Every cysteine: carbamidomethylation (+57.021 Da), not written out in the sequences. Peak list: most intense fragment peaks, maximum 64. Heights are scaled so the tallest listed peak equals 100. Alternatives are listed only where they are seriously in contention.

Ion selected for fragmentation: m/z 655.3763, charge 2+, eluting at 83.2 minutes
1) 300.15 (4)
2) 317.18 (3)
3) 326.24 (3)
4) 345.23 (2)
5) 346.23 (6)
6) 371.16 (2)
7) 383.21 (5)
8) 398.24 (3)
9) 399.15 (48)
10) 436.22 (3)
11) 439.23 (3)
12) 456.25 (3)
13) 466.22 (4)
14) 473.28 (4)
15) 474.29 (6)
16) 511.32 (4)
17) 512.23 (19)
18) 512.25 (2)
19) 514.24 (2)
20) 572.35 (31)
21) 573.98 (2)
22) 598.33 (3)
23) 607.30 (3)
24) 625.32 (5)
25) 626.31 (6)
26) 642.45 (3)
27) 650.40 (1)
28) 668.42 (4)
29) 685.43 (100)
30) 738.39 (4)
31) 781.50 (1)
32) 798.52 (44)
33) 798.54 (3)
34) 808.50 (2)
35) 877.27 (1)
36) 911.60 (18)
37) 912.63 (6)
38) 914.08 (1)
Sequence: [Gln->pyro-Glu]-QTGELILVQGLR (90%)
Elemental formula: C58H100N16O18
Calculated monoisotopic mass: 1308.7402 Da
Precursor error: -1.6 ppm
Share of listed intensity explained: 77%
Bond coverage: 5 of 11
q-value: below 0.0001
Precursor neutral mass: 1308.738 Da
Fragment ions:
- internal GEL, 300.15
- internal ILV, 326.24
- internal LVQG, 398.24
- b4, 399.15
- y4, 473.28
- b5, 512.23
- y5, 572.35
- b6-18, 607.30
- b6, 625.32
- y6, 685.43
- y7-17, 781.50
- y7, 798.52
- y8, 911.60

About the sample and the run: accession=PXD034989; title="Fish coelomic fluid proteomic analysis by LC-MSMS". Cleavage enzyme: trypsin. The measurements were made on timsTOF Pro.